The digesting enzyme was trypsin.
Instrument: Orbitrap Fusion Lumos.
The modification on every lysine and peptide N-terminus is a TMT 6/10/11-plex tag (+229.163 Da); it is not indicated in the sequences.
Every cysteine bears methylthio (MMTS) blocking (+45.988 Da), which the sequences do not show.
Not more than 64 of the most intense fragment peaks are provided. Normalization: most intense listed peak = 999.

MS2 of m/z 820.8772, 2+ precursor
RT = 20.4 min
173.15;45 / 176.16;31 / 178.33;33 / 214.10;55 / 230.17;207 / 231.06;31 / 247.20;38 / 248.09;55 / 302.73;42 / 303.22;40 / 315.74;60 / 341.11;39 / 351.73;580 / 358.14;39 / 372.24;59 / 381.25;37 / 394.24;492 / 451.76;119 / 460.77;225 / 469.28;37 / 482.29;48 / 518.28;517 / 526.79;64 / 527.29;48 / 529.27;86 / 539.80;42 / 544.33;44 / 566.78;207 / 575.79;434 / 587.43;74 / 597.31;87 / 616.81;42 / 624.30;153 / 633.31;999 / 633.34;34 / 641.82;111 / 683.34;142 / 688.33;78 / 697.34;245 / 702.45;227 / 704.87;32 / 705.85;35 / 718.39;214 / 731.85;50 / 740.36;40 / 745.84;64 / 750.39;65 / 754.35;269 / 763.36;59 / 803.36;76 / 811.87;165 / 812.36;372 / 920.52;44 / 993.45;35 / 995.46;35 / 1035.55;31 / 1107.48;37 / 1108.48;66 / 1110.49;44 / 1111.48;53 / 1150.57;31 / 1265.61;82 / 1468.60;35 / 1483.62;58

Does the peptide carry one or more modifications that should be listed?
Yes. Reportable: dioxidation on W3.

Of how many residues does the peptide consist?
Residues: 9.

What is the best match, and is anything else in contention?
KDW[+31.9898]DDDQND (90%)

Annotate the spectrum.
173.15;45 n/a / 176.16;31 n/a / 178.33;33 n/a / 214.10;55 n/a / 230.17;207 whole tag / 231.06;31 y2-NH3+ / 247.20;38 n/a / 248.09;55 y2+ / 302.73;42 n/a / 303.22;40 n/a / 315.74;60 n/a / 341.11;39 n/a / 351.73;580 n/a / 358.14;39 y3-H2O+ / 372.24;59 n/a / 381.25;37 n/a / 394.24;492 n/a / 451.76;119 n/a / 460.77;225 n/a / 469.28;37 n/a / 482.29;48 n/a / 518.28;517 b4++ / 526.79;64 n/a / 527.29;48 n/a / 529.27;86 n/a / 539.80;42 n/a / 544.33;44 n/a / 566.78;207 b5-H2O++ / 575.79;434 b5++ / 587.43;74 b1+ / 597.31;87 n/a / 616.81;42 n/a / 624.30;153 b6-H2O++ / 633.31;999 b6++ / 633.34;34 n/a / 641.82;111 n/a / 683.34;142 n/a / 688.33;78 b7-H2O++ / 697.34;245 b7++ / 702.45;227 b2+ / 704.87;32 n/a / 705.85;35 n/a / 718.39;214 n/a / 731.85;50 n/a / 740.36;40 n/a / 745.84;64 b8-NH3++ / 750.39;65 n/a / 754.35;269 b8++ / 763.36;59 n/a / 803.36;76 n/a / 811.87;165 prec-H2O++ / 812.36;372 prec-NH3++ / 920.52;44 b3+ / 993.45;35 n/a / 995.46;35 n/a / 1035.55;31 b4+ / 1107.48;37 n/a / 1108.48;66 n/a / 1110.49;44 n/a / 1111.48;53 n/a / 1150.57;31 b5+ / 1265.61;82 b6+ / 1468.60;35 n/a / 1483.62;58 n/a

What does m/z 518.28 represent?
m/z 518.28 corresponds to b4++, i.e. the first 4 residues (KDWD), charge 2+.